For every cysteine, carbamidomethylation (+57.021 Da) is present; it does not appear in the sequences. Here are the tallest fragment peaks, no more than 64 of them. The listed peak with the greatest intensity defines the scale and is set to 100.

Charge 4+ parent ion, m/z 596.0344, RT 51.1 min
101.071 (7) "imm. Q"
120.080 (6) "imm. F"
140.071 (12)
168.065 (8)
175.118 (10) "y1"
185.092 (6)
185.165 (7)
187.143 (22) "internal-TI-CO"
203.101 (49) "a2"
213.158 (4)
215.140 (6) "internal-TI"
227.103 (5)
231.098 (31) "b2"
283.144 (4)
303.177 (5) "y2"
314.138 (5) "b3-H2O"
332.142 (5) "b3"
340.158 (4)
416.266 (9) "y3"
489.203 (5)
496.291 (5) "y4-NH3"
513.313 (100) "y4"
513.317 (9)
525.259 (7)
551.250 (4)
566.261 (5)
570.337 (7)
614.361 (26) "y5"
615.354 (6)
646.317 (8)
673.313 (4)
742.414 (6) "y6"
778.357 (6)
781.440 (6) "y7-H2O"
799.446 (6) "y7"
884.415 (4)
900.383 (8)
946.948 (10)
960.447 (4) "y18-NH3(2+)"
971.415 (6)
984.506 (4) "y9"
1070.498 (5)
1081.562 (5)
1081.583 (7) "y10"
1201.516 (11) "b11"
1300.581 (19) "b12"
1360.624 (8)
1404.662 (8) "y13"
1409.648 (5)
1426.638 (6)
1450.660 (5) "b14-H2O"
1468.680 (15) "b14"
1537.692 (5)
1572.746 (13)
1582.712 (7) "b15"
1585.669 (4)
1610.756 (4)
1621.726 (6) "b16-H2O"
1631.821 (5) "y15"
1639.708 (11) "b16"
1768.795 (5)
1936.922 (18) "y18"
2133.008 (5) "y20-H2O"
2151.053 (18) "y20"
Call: TETITGFQVDAVPANGQTPIQR with a potassium ion in place of a proton (+37.956 Da) (unlocalised)
Assignment confidence: probable
Observed mass: 2380.108 Da

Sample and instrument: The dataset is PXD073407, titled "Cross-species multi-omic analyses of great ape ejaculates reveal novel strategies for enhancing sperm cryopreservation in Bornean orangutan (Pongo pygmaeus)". Organisms in this study: Pan troglodytes and Pongo pygmaeus. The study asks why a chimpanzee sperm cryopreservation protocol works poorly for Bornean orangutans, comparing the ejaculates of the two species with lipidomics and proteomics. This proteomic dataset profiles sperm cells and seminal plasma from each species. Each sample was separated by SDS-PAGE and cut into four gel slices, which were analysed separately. For digestion, trypsin was used. Spectra from Orbitrap Fusion.